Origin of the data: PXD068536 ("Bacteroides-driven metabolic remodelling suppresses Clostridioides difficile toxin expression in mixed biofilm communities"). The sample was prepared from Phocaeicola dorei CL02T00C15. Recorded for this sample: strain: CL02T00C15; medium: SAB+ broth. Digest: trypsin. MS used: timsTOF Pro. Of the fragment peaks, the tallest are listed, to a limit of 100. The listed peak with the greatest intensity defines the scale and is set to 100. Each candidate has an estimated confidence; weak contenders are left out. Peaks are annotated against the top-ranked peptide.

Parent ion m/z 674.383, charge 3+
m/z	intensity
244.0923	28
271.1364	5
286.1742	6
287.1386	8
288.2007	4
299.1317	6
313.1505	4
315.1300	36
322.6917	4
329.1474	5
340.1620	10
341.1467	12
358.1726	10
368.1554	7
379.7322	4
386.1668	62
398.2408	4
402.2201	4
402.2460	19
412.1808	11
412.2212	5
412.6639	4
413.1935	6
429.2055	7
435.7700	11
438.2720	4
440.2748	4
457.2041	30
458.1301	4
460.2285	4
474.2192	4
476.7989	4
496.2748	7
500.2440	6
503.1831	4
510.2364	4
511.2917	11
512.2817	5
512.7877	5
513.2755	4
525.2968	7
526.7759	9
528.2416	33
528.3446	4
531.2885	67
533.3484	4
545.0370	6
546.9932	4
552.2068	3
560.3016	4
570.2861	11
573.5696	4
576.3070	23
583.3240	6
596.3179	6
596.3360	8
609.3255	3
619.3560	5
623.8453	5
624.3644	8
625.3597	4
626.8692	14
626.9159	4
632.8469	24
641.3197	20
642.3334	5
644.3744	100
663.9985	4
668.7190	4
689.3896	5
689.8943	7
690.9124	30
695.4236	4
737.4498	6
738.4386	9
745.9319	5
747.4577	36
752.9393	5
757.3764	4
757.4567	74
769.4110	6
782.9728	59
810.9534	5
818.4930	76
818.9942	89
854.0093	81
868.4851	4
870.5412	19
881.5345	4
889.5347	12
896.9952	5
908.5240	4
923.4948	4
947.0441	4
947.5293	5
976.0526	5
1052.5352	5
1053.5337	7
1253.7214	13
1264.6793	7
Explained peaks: 244.09 b3; 288.20 y2; 315.13 b4; 322.69 y5++; 329.15 internal DAAA; 358.17 a5; 368.16 b5-H2O; 386.17 b5; 402.25 y3; 412.22 internal KPGE; 435.77 y7++; 457.20 b6; 476.80 y8-NH3++; 496.27 internal PGEVL; 500.24 a7; 510.24 b7-H2O; 513.28 y4-H2O; 526.78 b12++; 528.24 b7; 531.29 y4; 576.31 b13++; 623.85 b14-H2O++; 626.87 y11++; 632.85 b14++; 641.32 b8; 644.37 y5; 689.39 b15++; 689.89 b15++ 13C; 690.91 y12++; 745.93 b16++; 747.46 y13++; 757.46 y6; 769.41 b9; 782.97 y14++; 818.49 y15++; 818.99 y15++ 13C; 854.01 y16++; 870.54 y7; 889.53 y17++; 923.49 b11; 947.04 y18++; 1052.54 b12; 1264.68 b14
Best match: AGDAAAALKPGEVLLLENLR
Probability correct: 99%
Mods: none
Elemental formula: C89H153N25O28
Monoisotopic mass: 2020.1317 Da
Share of listed intensity explained: 77%
Backbone bonds with an ion: 16 of 19
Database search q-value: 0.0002
Protein: Phosphoglycerate kinase (pgk, A0A5C6LCX4)
Protein positions: 96-115